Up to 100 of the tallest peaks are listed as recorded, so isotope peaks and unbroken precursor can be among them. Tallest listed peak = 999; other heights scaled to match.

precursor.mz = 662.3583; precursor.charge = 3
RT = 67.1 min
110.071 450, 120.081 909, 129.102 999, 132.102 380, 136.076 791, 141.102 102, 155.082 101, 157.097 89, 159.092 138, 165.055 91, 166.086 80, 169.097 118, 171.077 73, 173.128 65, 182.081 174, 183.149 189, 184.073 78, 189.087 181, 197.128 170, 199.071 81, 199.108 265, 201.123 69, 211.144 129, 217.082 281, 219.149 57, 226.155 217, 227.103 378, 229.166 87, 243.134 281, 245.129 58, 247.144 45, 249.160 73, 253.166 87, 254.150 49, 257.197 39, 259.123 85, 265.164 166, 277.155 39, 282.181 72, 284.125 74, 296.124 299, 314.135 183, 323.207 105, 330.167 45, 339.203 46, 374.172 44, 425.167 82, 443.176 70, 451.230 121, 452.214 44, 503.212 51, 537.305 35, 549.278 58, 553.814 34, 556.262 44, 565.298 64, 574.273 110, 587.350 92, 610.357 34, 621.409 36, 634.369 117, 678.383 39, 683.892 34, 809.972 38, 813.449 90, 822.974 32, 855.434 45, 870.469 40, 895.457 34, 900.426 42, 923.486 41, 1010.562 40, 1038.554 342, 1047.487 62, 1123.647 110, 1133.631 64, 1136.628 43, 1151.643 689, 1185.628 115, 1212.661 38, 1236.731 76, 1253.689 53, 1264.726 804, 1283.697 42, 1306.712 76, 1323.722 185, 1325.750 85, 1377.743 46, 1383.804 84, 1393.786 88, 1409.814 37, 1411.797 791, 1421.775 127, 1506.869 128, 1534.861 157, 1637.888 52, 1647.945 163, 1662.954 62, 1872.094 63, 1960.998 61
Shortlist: {"KKKSDPEGPALLFPESEL": "very high, 99%"}
Matched intensity: 59%; Cleavages seen: 10 of 17; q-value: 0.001; Organism: Homo sapiens; Order not shown by the fragments: K3-D5, P6-E7, P9-A10, P14-E15, S16-E17
Identified fragments: 132.102 y1 | 574.273 y5 | 257.197 b2 | 129.102 b2 2+ | 587.350 b5 | 813.449 b7 | 870.469 b8 | 1038.554 b10 | 1151.643 b11 | 1264.726 b12 | 1411.797 b13 | 1637.888 b15 | 243.134 y2-H2O | 330.167 y3-H2O | 556.262 y5-H2O | 1133.631 b11-H2O | 1393.786 b13-H2O | 1010.562 a10 | 1123.647 a11 | 1236.731 a12 | 1383.804 a13 | 141.102 int PA-CO | 155.082 int GP | 169.097 int PA | 189.087 int ES-CO | 199.071 int ES-H2O | 199.108 int PE-CO | 217.082 int ES | 227.103 int PE | 245.129 int FP | 282.181 int PAL | 284.125 int PEG | 296.124 int PES-H2O | 314.135 int PES | 339.203 int GPAL | 374.172 int FPE | 443.176 int PESE | 452.214 int PEGPA | 565.298 int PEGPAL | 120.081 imm(F)

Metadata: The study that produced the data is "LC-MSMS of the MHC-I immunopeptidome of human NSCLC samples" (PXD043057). Source species: Homo sapiens. Recorded for this sample: material: lung tumor tissue; clinical group: non-small cell lung carcinoma; extract: MHC class I immunoprecipitation (W6/32), eluted peptides. Protease: none. Tandem mass spectra were obtained on orbitrap.